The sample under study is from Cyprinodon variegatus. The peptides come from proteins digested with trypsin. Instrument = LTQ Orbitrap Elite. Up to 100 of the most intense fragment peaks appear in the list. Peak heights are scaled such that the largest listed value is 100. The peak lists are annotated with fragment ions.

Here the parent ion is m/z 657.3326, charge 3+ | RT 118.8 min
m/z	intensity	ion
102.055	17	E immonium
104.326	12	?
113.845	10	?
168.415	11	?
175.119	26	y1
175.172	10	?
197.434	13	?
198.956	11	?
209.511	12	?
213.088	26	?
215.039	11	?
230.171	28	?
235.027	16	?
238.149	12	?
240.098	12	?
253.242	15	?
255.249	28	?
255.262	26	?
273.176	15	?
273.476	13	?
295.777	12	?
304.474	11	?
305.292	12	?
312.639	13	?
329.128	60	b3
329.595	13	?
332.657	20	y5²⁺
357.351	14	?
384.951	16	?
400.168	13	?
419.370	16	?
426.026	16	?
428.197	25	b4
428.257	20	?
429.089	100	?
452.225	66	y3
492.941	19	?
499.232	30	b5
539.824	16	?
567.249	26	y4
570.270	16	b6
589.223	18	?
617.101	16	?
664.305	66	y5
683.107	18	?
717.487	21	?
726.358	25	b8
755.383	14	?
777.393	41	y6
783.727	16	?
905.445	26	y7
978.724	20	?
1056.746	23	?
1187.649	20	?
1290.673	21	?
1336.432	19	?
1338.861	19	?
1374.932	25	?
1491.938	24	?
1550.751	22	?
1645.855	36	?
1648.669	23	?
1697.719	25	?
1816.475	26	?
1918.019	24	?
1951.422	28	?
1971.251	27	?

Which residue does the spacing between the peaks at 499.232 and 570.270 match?
The two peaks differ by 71.038; this matches alanine (A), residue mass 71.037.

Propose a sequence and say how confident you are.
C(cam)PAVAAVGPIEQLPDYNR
Assignment confidence: secure, 99%
Not ruled out: none close